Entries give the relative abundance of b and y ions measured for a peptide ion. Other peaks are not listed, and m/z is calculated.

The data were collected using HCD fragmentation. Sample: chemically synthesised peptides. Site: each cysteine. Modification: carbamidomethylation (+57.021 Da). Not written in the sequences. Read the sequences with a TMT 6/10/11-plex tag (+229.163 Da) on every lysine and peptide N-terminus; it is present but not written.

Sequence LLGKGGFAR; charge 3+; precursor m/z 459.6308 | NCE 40
175.1190; 100 y1
246.1561; 6 y2
343.2543; 50 b1
435.8125; 11 b4^2
450.2459; 5 y4
456.3383; 18 b2
461.2770; 13 y7^2
464.3232; 16 b5^2
492.8340; 69 b6^2
507.2674; 22 y5
513.3598; 11 b3
517.8190; 37 y8^2
566.3682; 31 b7^2
921.5468; 7 y7
1034.6309; 10 y8

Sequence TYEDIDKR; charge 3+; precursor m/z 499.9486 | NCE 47
175.1190; 42 y1
266.6920; 100 y2^2
324.2055; 3 y3^2
331.2179; 22 b1
380.7476; 9 y4^2
438.2610; 2 y5^2
502.7823; 1 y6^2
532.3768; 6 y2
584.3140; 1 y7^2
623.3238; 11 b3
738.3508; 29 b4
760.4879; 1 y4
851.4348; 2 b5
966.4617; 4 b6

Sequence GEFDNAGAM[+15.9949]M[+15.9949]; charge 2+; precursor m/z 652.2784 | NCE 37
166.0532; 49 y1
287.1917; 5 b1
313.0887; 54 y2
384.1258; 5 y3
416.2343; 26 b2
441.1472; 3 y4
512.1843; 1 y5
563.3027; 17 b3
678.3297; 86 b4
792.3726; 100 b5
863.4097; 40 b6
920.4312; 97 b7
991.4683; 43 b8

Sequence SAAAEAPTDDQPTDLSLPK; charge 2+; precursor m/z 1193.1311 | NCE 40
317.2022; 17 b1
376.2757; 16 y1
388.2393; 23 b2
459.2765; 37 b3
473.3285; 100 y2
530.3136; 35 b4
586.4125; 8 y3
659.3562; 69 b5
673.4446; 9 y4
729.3879; 2 y11^2
730.3933; 44 b6
786.5287; 10 y5
827.4460; 1 b7
901.5556; 2 y6
928.4937; 3 b8
1043.5206; 7 b9
1099.6560; 7 y8
1158.5476; 14 b10
1286.6062; 9 b11
1599.7335; 2 b14
1655.8689; 1 y13

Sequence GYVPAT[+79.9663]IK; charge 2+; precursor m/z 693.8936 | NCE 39
287.1917; 27 b1
376.2757; 49 y1
450.2550; 100 b2
489.3598; 32 y2
549.3234; 96 b3
646.3762; 2 b4
717.4133; 7 b5
838.4637; 2 y5

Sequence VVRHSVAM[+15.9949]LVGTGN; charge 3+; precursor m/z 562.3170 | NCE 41
133.0608; 38 y1
190.0822; 21 y2
291.1299; 3 y3
292.7077; 1 b3^2
329.2386; 4 b1
348.1514; 2 y4
361.2372; 1 b4^2
404.7532; 5 b5^2
428.3070; 2 b2
447.2198; 2 y5
454.2874; 12 b6^2
489.8059; 66 b7^2
563.3237; 100 b8^2
584.4081; 2 b3
619.8657; 27 b9^2
669.3999; 6 b10^2
697.9106; 5 b11^2
978.6046; 2 b7
1125.6400; 1 b8

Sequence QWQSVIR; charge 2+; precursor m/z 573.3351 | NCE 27
175.1190; 100 y1
288.2030; 5 y2
358.2288; 46 b1
474.3035; 8 y4
544.3081; 14 b2
602.3621; 11 y5
672.3667; 15 b3
759.3987; 20 b4
788.4413; 39 y6
858.4671; 55 b5
971.5512; 48 b6

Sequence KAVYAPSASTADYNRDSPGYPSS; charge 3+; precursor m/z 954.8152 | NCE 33
193.0819; 9 y2
290.1347; 100 y3
294.2177; 2 b1^2
329.7362; 11 b2^2
379.2704; 36 b3^2
453.1980; 6 y4
460.8021; 63 b4^2
496.3207; 92 b5^2
544.8470; 6 b6^2
587.4281; 10 b1
588.3631; 27 b7^2
607.2722; 9 y6
623.8817; 23 b8^2
658.4652; 5 b2
667.3976; 17 b9^2
694.3043; 1 y7
717.9215; 6 b10^2
753.4401; 4 b11^2
757.5336; 13 b3
810.9535; 14 b12^2
920.5970; 17 b4
936.4058; 1 y18^2
965.4323; 2 y9
991.6341; 27 b5
1027.5573; 1 b15^2
1079.4752; 4 y10
1085.0707; 13 b16^2
1128.5867; 11 b17^2
1175.7189; 2 b7
1205.6238; 21 b19^2
1242.5386; 9 y11
1246.7560; 2 b8
1287.1555; 31 b20^2
1357.5656; 6 y12
1428.6027; 5 y13
1529.6503; 3 y14
1616.6824; 3 y15
1620.8998; 2 b12
1871.8042; 2 y18